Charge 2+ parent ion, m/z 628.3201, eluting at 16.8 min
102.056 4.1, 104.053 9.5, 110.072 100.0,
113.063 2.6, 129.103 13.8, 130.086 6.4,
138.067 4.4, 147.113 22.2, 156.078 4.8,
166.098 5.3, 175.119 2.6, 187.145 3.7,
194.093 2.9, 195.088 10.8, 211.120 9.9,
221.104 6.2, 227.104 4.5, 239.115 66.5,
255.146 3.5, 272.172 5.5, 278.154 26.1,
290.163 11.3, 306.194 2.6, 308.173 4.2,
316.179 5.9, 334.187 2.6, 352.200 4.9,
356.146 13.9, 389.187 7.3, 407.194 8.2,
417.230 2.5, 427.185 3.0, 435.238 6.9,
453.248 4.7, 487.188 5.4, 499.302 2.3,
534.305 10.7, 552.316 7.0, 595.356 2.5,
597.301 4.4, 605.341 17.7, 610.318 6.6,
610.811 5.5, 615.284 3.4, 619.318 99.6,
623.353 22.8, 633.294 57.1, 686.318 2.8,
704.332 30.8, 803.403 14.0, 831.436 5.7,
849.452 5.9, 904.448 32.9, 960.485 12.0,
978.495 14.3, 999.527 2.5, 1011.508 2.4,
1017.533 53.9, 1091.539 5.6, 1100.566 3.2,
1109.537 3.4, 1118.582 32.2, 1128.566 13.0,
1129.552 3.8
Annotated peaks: {"147.113": "y1", "278.154": "y2", "407.194": "y3", "633.294": "y5", "704.332": "y6", "803.403": "y7", "904.448": "y8", "1017.533": "y9", "1118.582": "y10", "239.115": "b2", "352.200": "b3", "453.248": "b4", "552.316": "b5", "623.353": "b6", "849.452": "b8", "978.495": "b9", "1109.537": "b10", "129.103": "y1-18", "130.086": "y1-17", "389.187": "y3-18", "615.284": "y5-18", "686.318": "y6-18", "999.527": "y9-18", "1100.566": "y10-18", "221.104": "b2-18", "334.187": "b3-18", "435.238": "b4-18", "534.305": "b5-18", "605.341": "b6-18", "831.436": "b8-18", "960.485": "b9-18", "211.120": "a2", "595.356": "a6", "619.318": "precursor-18^2+", "227.104": "internal PE", "356.146": "internal PEE", "427.185": "internal APEE", "487.188": "internal PEEM", "102.056": "Imm-E", "104.053": "Imm-M", "110.072": "Imm-H"}
Proposed sequence: HTLTVAPEEMK
Confidence in the match: very likely
Theoretical neutral mass: 1254.6278 Da | Error: -1.7 ppm | Matched intensity: 87% | Cleavages seen: 9 of 10 | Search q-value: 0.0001 | Residues whose order the peaks leave open: P7-E8

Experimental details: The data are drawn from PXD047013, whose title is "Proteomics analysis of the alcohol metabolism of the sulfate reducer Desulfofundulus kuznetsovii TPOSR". Sample source (organism): Desulfofundulus sp. TPOSR. Experimental condition: strain: TPOSR (DSM 110707); genome: GCF_011393055.1; material: cells; treatment: lactate (20 mM) as electron donor; time: mid-exponential phase. The proteins underwent trypsin digestion. Precursors were fragmented using HCD; instrument: Orbitrap Exploris 480.